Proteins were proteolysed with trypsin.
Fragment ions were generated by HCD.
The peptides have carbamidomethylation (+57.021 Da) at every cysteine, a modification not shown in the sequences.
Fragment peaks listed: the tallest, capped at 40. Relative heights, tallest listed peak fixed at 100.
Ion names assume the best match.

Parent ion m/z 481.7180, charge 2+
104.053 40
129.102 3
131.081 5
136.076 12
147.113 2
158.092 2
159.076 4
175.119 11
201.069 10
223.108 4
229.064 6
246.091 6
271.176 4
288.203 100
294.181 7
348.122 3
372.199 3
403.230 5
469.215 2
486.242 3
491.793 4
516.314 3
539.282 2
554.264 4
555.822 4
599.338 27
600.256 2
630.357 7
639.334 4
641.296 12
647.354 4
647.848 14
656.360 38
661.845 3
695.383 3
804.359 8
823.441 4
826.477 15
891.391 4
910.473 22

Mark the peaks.
147.113 y1 +K, 294.181 y2 +F, 554.264 y4 +ME, 641.296 y5 +S, 804.359 y6 +Y, 891.391 y7 +S, 159.076 b2 +AS, 129.102 y1-H2O, 131.081 a2, 348.122 int. SME, 104.053 Imm-M, 136.076 Imm-Y

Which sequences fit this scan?
ASYSMEFK
Probability correct: 99%
Alternative assignments: none in contention
Probably co-isolated: MNSQRPVNLDLR/3 at m/z 481.59, with 175.119 y1, 246.091 b2, 288.203 y2, 403.230 y3, 516.314 y4, 630.357 y5, 826.477 y7